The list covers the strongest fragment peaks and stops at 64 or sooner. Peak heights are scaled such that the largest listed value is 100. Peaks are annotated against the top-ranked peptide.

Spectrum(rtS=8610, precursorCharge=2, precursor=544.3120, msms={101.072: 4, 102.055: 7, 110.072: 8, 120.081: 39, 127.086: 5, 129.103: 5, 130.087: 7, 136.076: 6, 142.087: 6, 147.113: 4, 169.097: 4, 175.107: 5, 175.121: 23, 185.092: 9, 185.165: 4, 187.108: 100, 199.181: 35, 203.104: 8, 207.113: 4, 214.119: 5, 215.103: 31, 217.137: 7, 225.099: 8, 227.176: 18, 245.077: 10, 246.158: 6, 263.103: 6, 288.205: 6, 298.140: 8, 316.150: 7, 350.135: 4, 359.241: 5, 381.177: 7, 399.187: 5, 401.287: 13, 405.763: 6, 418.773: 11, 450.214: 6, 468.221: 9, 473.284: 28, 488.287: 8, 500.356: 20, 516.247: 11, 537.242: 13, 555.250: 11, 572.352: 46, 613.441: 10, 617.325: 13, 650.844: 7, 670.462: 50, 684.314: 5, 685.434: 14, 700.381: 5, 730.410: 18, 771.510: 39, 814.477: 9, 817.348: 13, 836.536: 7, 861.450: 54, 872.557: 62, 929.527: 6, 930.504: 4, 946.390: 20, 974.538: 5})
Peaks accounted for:
- imm. E, 102.06
- y1, 175.12
- a2, 199.18
- b2, 227.18
- y4, 488.29
- y5, 617.33
- y6, 730.41
- y7, 861.45
- y8, 974.54
Candidate peptides: {"IIMLEALER": 0.90, "ILMIGLDGAGK": 0.05}
The evidence is split between these peptides.
PTMs: none; Chemical formula: C48H86N12O14S; Theoretical neutral mass: 1086.6107 Da; Share of listed intensity explained: 19%; Cleavages seen: 6 of 8; Specificity: one end was not made by the enzyme

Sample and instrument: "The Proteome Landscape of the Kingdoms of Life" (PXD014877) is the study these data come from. Recorded for this sample: organism: Gallus gallus; fraction: high-pH fraction 7. Protein digestion was performed with trypsin. The peptide ions were fragmented by HCD; the mass spectrometer was Q Exactive.